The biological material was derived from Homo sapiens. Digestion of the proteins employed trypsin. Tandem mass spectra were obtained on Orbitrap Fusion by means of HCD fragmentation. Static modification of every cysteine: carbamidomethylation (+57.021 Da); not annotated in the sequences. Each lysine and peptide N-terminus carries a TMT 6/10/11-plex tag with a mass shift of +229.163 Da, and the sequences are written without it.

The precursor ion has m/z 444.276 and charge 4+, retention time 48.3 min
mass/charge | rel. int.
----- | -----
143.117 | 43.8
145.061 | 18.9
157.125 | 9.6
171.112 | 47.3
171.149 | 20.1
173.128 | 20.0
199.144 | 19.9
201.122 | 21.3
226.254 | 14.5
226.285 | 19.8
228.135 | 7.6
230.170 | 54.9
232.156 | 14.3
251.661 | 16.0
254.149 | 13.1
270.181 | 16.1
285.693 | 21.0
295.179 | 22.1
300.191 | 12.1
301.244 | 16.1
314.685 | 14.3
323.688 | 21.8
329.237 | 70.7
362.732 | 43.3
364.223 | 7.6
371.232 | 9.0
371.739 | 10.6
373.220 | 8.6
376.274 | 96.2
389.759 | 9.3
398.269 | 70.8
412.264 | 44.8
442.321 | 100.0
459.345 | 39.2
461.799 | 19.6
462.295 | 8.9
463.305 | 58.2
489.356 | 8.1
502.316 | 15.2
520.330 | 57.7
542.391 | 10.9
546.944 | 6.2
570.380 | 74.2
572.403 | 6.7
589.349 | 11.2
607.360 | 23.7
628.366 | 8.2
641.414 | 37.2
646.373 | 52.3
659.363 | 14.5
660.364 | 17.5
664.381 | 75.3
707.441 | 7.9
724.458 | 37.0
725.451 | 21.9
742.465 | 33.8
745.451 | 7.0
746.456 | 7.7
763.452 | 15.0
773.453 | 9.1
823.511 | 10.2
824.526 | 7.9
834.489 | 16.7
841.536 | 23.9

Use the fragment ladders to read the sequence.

Converting the precursor at m/z 444.276 (4+) to neutral mass gives 1773.075 Da.

y ladder (C-terminus first), start = water + proton (19.018):
y1 376.274: +357.256 = K(+229.16)
y2 463.305: +87.031 = S
y3 520.330: +57.025 = G
y4 607.360: +87.030 = S
y5 664.381: +57.021 = G
y6 763.452: +99.071 = V
y7 834.489: +71.037 = A
Delta mass, final y ion to intact peptide (MH+): 939.59 = an open gap

b series, read from the N-terminus, starting from a proton (1.007):
b1 329.237: +328.230 = V with the terminal +229.16
b2 442.321: +113.084 = L/I
b3 570.380: +128.059 = Q
b4 641.414: +71.034 = A
b5 742.465: +101.051 = T
b6 841.536: +99.071 = V

The complement of y 834.489 lies 99.06 from b 841.536: V

The matching peptide is VLQATVVAVGSGSK; 1773.077 Da is its calculated mass. The masses do not tell L from I, so that choice is not read from the ladders.

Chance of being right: 99%
Peak labels: 143.117 -> int(VA-CO), 145.061 -> int(GS), 171.112 -> int(VA), 171.149 -> int(VV-CO), 173.128 -> int(TV-CO), 199.144 -> int(VV), 201.122 -> int(TV), 228.135 -> int(AVG), 230.170 -> whole tag, 232.156 -> y2^2, 251.661 -> y3-H2O^2, 270.181 -> int(VVA), 295.179 -> y4-H2O^2, 300.191 -> int(TVV), 301.244 -> a1, 323.688 -> y5-H2O^2, 329.237 -> b1, 373.220 -> y6-H2O^2, 376.274 -> y1, 442.321 -> b2, 463.305 -> y2, 502.316 -> y3-H2O, 520.330 -> y3, 542.391 -> a3, 570.380 -> b3, 589.349 -> y4-H2O, 607.360 -> y4, 641.414 -> b4, 646.373 -> y5-H2O, 664.381 -> y5, 724.458 -> b5-H2O, 742.465 -> b5, 745.451 -> y6-H2O, 763.452 -> y6, 823.511 -> b6-H2O, 834.489 -> y7, 841.536 -> b6